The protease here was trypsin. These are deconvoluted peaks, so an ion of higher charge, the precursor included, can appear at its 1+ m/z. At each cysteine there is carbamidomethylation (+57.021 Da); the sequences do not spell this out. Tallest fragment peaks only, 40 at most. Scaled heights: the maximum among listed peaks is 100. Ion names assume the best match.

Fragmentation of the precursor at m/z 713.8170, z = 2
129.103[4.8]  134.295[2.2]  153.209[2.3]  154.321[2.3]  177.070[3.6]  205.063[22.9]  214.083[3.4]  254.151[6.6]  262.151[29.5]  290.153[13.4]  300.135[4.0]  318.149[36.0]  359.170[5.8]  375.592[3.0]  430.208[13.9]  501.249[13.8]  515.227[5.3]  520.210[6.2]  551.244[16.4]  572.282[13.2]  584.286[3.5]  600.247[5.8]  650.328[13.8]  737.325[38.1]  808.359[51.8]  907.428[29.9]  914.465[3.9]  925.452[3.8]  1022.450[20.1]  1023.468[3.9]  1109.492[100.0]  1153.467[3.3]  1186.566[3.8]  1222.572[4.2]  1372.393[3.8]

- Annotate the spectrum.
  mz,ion
262.151,y2
551.244,y5
737.325,y6
808.359,y7
907.428,y8
1022.450,y9
1109.492,y10
1222.572,y11
205.063,b2
318.149,b3
520.210,b5
359.170,y3-H2O
254.151,b3-CH4SO
300.135,b3-H2O
177.070,a2
290.153,a3

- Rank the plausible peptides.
  M(ox)GISDVAWSSDSR (almost certain)